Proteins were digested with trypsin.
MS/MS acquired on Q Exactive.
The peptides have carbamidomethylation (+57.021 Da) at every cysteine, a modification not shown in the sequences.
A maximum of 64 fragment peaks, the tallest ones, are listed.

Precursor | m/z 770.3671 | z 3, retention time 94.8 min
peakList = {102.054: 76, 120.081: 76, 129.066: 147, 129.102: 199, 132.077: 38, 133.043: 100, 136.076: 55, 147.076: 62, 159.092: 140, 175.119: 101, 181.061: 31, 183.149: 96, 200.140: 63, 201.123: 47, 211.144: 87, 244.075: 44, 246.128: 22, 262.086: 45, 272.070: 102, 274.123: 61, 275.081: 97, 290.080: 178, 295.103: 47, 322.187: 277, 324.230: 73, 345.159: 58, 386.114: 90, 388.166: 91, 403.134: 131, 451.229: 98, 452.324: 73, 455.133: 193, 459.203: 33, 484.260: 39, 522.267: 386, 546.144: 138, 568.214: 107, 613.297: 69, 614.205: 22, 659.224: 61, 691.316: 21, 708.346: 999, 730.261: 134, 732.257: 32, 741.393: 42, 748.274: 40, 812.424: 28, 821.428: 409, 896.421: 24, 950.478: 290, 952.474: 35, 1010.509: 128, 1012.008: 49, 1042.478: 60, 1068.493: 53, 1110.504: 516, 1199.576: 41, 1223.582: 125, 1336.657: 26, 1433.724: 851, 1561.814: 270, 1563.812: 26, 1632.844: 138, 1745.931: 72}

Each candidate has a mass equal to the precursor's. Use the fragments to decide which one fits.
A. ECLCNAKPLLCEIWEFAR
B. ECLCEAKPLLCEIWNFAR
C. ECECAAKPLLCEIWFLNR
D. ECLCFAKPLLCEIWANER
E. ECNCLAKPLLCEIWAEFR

E, which is ECNCLAKPLLCEIWAEFR. The b and y ions that match come to 15 for A, 3 for B, 3 for C, 3 for D and 18 for E.

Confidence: 0.99
Annotation: y(1) = 175.12, y(2) = 322.19, y(3) = 451.23, y(4) = 522.27, y(5) = 708.35, y(6) = 821.43, y(7) = 950.48, y(8) = 1110.50, y(9) = 1223.58, y(10) = 1336.66, y(11) = 1433.72, y(12) = 1561.81, y(13) = 1632.84, y(14) = 1745.93, y(16)++ = 1010.51, b(2) = 290.08, b(6) = 748.27, b(10) = 1199.58, y(5)-NH3 = 691.32, b(2)-H2O = 272.07, b(3)-H2O = 386.11, b(4)-H2O = 546.14, b(5)-H2O = 659.22, b(6)-H2O = 730.26, b(9)-H2O = 1068.49, a(1) = 102.05, a(2) = 262.09, PL-CO internal = 183.15, AK internal = 200.14, PL internal = 211.14, CL-CO internal = 246.13, CL internal = 274.12, CN internal = 275.08, PLL internal = 324.23, CLA internal = 345.16, NCL internal = 388.17, KPLL internal = 452.32, NCLA internal = 459.20, PLLC internal = 484.26, PLLCE internal = 613.30, immonium F = 120.08, immonium C(cam) = 133.04, immonium W = 159.09